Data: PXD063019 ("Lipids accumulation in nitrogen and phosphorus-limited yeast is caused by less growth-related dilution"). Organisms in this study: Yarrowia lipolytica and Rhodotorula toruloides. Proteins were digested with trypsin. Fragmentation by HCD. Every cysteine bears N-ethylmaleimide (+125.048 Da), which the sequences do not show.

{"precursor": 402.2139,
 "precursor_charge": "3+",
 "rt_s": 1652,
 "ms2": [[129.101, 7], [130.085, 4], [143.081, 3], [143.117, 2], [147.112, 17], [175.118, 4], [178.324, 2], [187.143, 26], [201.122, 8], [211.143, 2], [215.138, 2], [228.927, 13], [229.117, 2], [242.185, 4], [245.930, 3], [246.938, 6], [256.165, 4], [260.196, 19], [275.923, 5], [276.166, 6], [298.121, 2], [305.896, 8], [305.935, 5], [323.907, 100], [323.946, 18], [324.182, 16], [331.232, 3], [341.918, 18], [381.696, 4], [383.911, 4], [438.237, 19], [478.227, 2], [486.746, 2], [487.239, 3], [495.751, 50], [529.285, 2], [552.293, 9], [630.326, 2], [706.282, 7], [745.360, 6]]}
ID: TLDIDTTNRR
Match confidence: secure
Molecular formula: C48H85N17O19; Monoisotopic mass: 1203.6208 Da; Precursor mass error: -0.7 ppm; Share of listed intensity explained: 35%; Backbone bonds with an ion: 6 of 9; Neutral mass: 1203.620 Da; Order not fixed by the main ion series: T6-R9
What each peak is:
| m/z | ion |
|---|---|
| 495.75 | y_8++ |
| 187.14 | a_2+ |
| 438.24 | y_7++ |
| 324.18 | y_5++ |
| 552.29 | y_9++ |
| 745.36 | y_6-NH3+ |
| 381.70 | y_6++ |
| 175.12 | y_1+ |
| 487.24 | y_8-NH3++ |
| 215.14 | b_2+ |
| 630.33 | y_5-NH3+ |
| 486.75 | y_8-H2O++ |
| 529.29 | y_4-NH3+ |